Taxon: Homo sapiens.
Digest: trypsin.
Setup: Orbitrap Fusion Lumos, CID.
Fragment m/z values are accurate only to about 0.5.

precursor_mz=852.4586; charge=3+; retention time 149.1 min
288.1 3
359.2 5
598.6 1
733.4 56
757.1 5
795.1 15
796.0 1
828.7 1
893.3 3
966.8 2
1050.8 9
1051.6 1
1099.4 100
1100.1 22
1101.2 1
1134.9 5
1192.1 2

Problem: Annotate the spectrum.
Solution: 288.1 b2+ | 359.2 b3+ | 733.4 y2+ | 757.1 y16+++ | 795.1 y17+++ | 893.3 y11++ | 966.8 y12++ | 1050.8 y14++ | 1099.4 y15++ | 1134.9 y16++

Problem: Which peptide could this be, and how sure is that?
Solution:
* (ac)-MNAPPAFESFLLFEGEK(tmt)K(tmt) - confident

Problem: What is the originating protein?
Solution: DNA-directed RNA polymerase II subunit RPB11-a (POLR2J, P52435), residues 1 to 18.

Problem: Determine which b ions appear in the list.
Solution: b2 and b3.

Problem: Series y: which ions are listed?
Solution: y2, y11, y12, y14, y15, y16 and y17.